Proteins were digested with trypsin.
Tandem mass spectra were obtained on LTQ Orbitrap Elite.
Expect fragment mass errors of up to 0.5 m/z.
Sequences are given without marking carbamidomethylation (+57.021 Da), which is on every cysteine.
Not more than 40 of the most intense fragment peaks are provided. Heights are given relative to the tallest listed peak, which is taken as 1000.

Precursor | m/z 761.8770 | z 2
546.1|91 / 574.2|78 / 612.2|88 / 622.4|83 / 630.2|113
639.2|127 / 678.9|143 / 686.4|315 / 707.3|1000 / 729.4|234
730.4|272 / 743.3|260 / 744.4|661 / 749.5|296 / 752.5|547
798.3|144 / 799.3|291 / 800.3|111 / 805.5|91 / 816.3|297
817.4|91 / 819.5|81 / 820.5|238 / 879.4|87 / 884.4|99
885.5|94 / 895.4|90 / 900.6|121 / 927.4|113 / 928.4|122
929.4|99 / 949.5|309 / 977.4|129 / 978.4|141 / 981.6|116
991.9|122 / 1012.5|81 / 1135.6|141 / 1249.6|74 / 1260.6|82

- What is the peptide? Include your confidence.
  WSNWEIPVSTDGK[Label:2H(4)] (99%)

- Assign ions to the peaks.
  a4 (546.1), b4 (574.2), y7 (707.3), precursor-H2O(2+) (752.5), b6-H2O (798.3), b6-NH3 (799.3), b6-NH3 M+1 (800.3), b6 (816.3), b6 M+1 (817.4), y8 (820.5), b7-H2O (895.4), y9 (949.5), b8 (1012.5), y10 (1135.6), y11 (1249.6)

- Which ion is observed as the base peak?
  m/z 707.3 is labelled y7, which refers to the last 7 residues (PVSTDGK), charge 1+.

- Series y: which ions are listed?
  y7, y8, y9, y10 and y11.

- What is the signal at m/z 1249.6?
  It is y11 at m/z 1249.6: the last 11 residues (NWEIPVSTDGK), charge 1+.

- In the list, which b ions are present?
  b4, b6 and b8.